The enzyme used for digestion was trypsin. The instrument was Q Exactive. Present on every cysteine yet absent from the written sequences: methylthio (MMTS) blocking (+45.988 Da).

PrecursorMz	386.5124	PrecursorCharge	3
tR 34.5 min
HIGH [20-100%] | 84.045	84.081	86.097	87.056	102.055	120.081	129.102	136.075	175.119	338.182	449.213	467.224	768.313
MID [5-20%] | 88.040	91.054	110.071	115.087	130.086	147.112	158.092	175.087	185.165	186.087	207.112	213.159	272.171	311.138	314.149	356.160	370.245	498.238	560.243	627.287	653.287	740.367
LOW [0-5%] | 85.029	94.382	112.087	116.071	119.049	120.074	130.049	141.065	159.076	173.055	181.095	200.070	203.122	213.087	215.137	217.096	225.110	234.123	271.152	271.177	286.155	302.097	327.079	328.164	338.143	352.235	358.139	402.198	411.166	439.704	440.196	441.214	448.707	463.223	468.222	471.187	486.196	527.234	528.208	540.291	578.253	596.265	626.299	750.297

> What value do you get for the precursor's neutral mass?
Evaluating 3 × (m/z − 1.00728) gives 1156.515 Da.

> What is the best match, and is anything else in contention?
#1 NFKDGEEYR (high, 99%)

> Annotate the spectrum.
175.119 is y_1 | 338.182 is y_2 | 467.224 is y_3 | 596.265 is y_4 | 653.287 is y_5 | 768.313 is y_6 | 448.707 is y_7(2+) | 158.092 is y_1-17 | 449.213 is y_3-18 | 225.110 is y_3-18(2+) | 578.253 is y_4-18 | 750.297 is y_6-18 | 439.704 is y_7-18(2+) | 440.196 is y_7-17(2+) | 87.056 is a_1 | 234.123 is a_2 | 173.055 is int DG | 302.097 is int DGE | 84.045 is imm. E-18 | 84.081 is imm. K-17 | 88.040 is imm. D | 102.055 is imm. E | 112.087 is imm. R-17 | 120.081 is imm. F | 136.075 is imm. Y

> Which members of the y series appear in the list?
y1, y2, y3, y4, y5, y6 and y7.

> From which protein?
Bud site selection protein 4 (BUD4, P47136), residues 479 to 487.

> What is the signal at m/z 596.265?
The annotation at m/z 596.265 is y_4, which stands for the last 4 residues (EEYR), charge 1+.

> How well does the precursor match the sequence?
The theoretical value, m/z 386.5122, yields a relative error of +0.4 ppm.